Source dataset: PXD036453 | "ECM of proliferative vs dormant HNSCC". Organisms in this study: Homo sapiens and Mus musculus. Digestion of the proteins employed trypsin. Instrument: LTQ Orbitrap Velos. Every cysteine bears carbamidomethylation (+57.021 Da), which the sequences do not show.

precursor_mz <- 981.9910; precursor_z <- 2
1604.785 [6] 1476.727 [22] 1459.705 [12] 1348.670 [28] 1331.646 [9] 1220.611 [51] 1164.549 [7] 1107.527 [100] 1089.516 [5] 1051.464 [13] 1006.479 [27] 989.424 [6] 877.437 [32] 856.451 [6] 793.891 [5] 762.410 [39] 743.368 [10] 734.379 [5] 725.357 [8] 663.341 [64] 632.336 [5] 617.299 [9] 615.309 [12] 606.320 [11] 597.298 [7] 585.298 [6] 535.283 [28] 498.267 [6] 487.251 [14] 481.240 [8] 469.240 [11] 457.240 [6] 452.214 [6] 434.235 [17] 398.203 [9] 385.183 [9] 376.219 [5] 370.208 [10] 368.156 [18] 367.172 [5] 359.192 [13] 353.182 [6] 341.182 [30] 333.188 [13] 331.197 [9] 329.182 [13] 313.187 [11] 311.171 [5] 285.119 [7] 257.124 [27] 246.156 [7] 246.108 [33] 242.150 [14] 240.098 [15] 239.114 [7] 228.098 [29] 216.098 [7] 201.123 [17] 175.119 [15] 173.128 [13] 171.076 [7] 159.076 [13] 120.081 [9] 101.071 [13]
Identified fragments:
| m/z | ion |
|---|---|
| 1107.527 | y11 |
| 663.341 | y7 |
| 1220.611 | y12 |
| 762.410 | y8 |
| 246.108 | b3 |
| 877.437 | y9 |
| 341.182 | b4-H2O |
| 228.098 | b3-H2O |
| 1348.670 | y13 |
| 535.283 | y5 |
| 1006.479 | y10 |
| 257.124 | int(QQ) |
| 1476.727 | y14 |
| 434.235 | y4 |
| 201.123 | int(SL) |
| 175.119 | y1 |
| 242.150 | int(LQ) |
| 487.251 | b5 |
| 101.071 | immonium Q |
| 333.188 | y3 |
| 329.182 | int(SLQ) |
| 359.192 | b4 |
| 159.076 | b2 |
| 173.128 | int(SL-CO) |
| 615.309 | b6 |
| 1459.705 | y14-NH3 |
| 606.320 | y6 |
| 469.240 | b5-H2O |
| 370.208 | int(LQQ) |
| 743.368 | b7 |
| 1331.646 | y13-NH3 |
| 385.183 | int(QQQ) |
| 331.197 | a4 |
| 725.357 | b7-H2O |
| 246.156 | y2 |
| 597.298 | b6-H2O |
| 1604.785 | y15 |
| 498.267 | int(LQQQ) |
| 856.451 | b8 |
| 457.240 | int(SLQQ) |
| 311.171 | int(SLQ-H2O) |
| 1089.516 | y11-H2O |
| 793.891 | y15-H2O²⁺ |
Peptide call: SASLQQQITEDVGATTSAR
Confidence: 0.99
Formula: C79H135N25O33 | Matched intensity: 83% | Bonds covered: 17 of 18 | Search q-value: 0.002 | Neutral mass: 1961.967 Da | Residues the ladder does not order: S1-A2